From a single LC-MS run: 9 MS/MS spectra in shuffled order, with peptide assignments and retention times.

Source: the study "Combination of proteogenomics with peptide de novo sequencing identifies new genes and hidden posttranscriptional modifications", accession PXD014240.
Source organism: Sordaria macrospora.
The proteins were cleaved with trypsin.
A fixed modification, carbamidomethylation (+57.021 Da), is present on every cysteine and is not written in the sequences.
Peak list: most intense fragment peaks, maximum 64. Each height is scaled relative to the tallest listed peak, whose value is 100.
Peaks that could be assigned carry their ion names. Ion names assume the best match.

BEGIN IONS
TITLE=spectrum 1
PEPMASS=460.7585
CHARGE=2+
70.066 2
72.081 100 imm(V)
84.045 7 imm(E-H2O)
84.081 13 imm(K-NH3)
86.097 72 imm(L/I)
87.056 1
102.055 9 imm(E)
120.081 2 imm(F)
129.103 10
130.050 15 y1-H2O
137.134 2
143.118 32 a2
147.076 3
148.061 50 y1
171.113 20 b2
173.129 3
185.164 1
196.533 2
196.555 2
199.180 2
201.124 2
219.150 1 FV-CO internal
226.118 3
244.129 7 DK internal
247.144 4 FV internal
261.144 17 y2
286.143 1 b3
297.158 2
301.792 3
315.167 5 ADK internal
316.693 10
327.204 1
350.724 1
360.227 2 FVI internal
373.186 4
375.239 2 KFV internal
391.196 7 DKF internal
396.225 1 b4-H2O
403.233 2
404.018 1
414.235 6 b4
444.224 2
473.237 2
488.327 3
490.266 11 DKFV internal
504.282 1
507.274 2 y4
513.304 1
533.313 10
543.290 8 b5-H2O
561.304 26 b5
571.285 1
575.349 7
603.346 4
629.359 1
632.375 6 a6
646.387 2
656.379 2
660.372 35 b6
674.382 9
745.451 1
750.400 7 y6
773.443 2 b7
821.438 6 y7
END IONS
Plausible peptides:
1) VADKFVIE 99%
Recorded at 36.7 min

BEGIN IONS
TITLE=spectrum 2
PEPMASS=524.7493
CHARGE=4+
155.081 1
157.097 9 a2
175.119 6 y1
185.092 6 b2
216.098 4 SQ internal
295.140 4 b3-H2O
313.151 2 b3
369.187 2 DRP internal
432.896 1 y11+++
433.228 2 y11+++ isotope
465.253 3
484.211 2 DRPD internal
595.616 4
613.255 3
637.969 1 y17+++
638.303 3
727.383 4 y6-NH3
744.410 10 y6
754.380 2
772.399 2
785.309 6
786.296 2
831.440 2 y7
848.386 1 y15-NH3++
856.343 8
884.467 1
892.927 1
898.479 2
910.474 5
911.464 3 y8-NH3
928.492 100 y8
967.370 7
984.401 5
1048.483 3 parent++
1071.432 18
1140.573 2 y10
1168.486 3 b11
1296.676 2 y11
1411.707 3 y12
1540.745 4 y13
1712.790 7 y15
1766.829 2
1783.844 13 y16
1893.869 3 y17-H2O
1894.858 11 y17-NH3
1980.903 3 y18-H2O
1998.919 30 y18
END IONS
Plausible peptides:
1) PSQAGDEDRPDPSPTNTRR 99%
Recorded at 4.5 min

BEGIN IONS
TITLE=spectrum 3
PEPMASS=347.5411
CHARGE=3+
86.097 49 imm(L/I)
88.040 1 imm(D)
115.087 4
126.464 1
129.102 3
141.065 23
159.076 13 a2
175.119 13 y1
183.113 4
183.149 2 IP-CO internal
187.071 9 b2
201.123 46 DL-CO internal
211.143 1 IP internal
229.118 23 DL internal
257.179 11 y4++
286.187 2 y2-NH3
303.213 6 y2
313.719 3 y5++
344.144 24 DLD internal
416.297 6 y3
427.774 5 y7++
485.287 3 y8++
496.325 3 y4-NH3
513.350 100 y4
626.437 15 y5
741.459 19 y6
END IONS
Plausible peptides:
1) ADLDIPIKR 99%
Recorded at 33.7 min

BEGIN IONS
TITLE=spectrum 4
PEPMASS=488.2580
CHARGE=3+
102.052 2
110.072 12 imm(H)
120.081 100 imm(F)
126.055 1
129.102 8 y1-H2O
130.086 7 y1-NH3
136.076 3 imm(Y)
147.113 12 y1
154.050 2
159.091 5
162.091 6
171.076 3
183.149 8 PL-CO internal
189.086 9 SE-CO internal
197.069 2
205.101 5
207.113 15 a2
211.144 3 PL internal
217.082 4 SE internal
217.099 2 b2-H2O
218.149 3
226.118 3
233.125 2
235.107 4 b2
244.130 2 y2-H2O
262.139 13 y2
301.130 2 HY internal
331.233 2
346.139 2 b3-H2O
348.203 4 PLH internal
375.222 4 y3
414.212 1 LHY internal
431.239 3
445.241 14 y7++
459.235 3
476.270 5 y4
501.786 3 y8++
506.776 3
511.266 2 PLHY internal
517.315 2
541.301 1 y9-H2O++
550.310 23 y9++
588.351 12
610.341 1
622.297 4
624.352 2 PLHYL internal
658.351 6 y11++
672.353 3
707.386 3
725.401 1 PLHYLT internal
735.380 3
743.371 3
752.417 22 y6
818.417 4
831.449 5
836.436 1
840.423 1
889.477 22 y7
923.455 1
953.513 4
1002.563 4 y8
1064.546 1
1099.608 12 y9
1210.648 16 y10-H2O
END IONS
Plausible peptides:
1) FSEPLHYLTLDK 99%
Recorded at 52.4 min

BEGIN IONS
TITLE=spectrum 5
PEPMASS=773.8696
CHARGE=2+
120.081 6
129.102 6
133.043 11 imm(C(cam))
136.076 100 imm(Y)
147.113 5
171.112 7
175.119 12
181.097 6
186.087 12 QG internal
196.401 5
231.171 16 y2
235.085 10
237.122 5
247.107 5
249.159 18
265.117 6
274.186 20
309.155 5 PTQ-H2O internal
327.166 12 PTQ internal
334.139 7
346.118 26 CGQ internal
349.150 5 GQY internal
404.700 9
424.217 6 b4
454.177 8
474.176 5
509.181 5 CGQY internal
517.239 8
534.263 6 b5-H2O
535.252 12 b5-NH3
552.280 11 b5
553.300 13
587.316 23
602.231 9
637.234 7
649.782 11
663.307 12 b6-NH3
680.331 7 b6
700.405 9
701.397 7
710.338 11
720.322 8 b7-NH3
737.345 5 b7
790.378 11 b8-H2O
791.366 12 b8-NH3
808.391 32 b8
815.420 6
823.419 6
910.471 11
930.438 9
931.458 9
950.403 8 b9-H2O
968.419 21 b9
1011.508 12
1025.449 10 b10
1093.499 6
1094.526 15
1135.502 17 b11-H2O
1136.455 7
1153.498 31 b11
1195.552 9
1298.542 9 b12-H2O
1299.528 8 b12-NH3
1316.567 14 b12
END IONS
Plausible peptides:
1) QPPTQQGACGQYIV 99%
Recorded at 45.8 min

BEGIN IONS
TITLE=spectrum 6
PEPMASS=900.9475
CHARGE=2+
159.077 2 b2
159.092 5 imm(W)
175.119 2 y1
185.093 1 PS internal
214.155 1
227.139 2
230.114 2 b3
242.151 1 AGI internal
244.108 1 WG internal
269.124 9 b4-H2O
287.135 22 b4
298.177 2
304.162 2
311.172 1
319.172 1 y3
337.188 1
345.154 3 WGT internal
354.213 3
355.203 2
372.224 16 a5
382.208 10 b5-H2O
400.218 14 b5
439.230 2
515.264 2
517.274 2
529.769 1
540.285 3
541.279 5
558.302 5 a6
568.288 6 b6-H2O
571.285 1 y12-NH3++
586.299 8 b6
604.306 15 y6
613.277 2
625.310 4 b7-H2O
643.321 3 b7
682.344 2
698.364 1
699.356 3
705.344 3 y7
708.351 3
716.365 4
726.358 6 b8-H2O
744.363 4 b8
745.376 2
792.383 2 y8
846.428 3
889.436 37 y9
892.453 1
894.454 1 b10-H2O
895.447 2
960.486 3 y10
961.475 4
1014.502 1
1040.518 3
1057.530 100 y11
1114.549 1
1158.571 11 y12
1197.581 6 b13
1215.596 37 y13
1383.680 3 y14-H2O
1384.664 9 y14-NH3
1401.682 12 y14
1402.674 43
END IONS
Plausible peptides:
1) SAAGIWGTPAPSTPTSGSR 99%
Recorded at 45.0 min

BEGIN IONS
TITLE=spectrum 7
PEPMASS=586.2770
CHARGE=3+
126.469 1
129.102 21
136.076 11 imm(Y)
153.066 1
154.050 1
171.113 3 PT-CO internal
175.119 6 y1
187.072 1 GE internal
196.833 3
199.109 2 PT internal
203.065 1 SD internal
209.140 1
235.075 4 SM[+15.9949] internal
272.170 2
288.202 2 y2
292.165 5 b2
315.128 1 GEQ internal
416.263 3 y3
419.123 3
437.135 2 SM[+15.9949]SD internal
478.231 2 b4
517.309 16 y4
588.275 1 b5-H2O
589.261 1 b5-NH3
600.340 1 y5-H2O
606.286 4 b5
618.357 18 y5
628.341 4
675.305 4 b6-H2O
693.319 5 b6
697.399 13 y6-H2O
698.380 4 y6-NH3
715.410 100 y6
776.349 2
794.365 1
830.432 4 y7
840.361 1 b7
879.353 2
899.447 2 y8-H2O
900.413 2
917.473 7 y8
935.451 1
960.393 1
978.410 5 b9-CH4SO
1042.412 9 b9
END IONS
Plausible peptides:
1) YKGEQSM[+15.9949]SDPTTQLR 98%
Recorded at 13.3 min

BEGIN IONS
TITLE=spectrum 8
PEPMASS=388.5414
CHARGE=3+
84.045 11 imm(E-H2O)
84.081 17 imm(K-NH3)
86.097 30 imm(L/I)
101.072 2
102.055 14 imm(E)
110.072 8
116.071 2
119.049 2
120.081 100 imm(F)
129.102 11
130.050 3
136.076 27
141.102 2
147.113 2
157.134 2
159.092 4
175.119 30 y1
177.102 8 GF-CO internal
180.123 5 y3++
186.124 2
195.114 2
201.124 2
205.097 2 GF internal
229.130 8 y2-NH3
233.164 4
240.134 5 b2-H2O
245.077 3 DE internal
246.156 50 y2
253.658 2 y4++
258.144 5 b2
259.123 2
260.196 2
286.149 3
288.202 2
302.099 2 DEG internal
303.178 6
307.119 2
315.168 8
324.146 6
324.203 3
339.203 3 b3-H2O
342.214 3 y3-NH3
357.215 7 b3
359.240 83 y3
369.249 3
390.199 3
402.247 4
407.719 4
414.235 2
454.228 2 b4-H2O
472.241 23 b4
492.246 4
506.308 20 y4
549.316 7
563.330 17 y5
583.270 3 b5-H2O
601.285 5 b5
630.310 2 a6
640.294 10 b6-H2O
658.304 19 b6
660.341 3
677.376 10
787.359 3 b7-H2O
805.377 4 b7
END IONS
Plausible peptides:
1) KEVDEGFLAR 99%
Recorded at 22.9 min

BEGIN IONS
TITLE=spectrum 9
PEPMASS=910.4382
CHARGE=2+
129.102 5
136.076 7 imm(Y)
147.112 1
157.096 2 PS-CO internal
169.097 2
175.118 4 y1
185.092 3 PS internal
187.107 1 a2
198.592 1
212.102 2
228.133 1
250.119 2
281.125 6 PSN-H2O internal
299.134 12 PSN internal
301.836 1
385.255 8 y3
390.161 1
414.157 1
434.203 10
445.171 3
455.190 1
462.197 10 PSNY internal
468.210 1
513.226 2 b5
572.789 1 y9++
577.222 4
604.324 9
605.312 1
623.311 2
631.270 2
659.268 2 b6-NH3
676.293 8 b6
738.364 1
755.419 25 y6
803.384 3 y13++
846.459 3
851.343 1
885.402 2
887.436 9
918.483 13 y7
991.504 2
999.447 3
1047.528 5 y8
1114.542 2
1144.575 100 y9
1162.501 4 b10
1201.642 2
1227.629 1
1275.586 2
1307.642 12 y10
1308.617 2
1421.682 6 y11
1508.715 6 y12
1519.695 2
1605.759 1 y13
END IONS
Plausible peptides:
1) VDPSNYPEYPSWPLR 99%
Recorded at 68.4 min